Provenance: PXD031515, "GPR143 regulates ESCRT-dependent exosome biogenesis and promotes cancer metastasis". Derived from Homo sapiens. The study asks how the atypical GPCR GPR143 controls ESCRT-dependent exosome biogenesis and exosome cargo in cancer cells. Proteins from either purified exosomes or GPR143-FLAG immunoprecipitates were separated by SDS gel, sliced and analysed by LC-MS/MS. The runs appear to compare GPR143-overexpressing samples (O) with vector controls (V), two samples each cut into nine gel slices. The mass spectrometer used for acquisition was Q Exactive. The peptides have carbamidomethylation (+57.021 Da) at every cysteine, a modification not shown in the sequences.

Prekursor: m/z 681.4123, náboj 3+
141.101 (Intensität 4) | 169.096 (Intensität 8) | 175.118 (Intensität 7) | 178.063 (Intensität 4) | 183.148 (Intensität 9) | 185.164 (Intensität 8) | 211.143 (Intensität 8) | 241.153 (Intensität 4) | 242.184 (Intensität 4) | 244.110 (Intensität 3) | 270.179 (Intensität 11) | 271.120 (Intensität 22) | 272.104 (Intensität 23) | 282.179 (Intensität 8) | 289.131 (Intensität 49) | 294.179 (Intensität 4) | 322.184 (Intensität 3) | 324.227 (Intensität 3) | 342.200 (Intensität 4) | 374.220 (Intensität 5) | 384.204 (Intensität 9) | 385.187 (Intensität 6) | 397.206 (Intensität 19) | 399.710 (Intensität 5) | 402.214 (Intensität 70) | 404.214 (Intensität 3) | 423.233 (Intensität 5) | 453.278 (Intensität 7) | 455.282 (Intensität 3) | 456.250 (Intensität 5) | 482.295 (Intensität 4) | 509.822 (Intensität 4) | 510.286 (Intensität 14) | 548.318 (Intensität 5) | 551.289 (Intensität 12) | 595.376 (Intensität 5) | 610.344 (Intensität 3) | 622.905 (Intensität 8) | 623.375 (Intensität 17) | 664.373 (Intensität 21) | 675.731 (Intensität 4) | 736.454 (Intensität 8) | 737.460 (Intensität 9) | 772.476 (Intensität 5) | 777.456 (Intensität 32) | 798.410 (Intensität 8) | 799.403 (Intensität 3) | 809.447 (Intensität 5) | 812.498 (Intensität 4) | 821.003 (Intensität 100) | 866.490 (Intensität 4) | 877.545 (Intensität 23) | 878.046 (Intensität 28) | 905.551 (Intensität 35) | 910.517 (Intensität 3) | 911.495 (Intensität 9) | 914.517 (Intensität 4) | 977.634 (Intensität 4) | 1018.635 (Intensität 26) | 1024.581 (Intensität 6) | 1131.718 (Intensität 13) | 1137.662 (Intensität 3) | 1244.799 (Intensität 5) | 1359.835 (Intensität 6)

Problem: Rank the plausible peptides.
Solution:
1. CKIPALDLLIKLLQTFR (prob. 99%)

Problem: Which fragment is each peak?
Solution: 175.118 y1, 322.184 y2, 423.233 y3, 551.289 y4, 664.373 y5, 777.456 y6, 905.551 y7, 453.278 y7 2+, 1018.635 y8, 509.822 y8 2+, 1131.718 y9, 1244.799 y10, 622.905 y10 2+, 1359.835 y11, 772.476 y13 2+, 821.003 y14 2+, 877.545 y15 2+, 289.131 b2, 402.214 b3, 342.200 b6 2+, 798.410 b7, 399.710 b7 2+, 911.495 b8, 456.250 b8 2+, 1024.581 b9, 1137.662 b10, 271.120 b2-H2O, 272.104 b2-NH3, 384.204 b3-H2O, 385.187 b3-NH3, 737.460 b13-H2O 2+, 374.220 a3, 675.731 precursor-NH3 3+, 141.101 int PA-CO, 169.096 int PA, 183.148 int IP-CO, 211.143 int IP, 242.184 int KI, 282.179 int IPA, 397.206 int PALD, 455.282 int LDLL, 510.286 int PALDL, 623.375 int PALDLL, 799.403 b7 M+1, 878.046 y15 2+ M+1

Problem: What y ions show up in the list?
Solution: y1, y2, y3, y4, y5, y6, y7, y8, y9, y10, y11, y13, y14 and y15.

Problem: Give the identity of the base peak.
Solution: m/z 821.003 is assigned as y14 2+, that is, the last 14 residues (PALDLLIKLLQTFR), charge 2+.

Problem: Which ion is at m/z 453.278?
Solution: The peak at m/z 453.278 is the ion y7 2+, which here means the last 7 residues (KLLQTFR), charge 2+.

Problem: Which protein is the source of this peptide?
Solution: DNA-dependent protein kinase catalytic subunit (PRKDC, P78527), residues 123 to 139.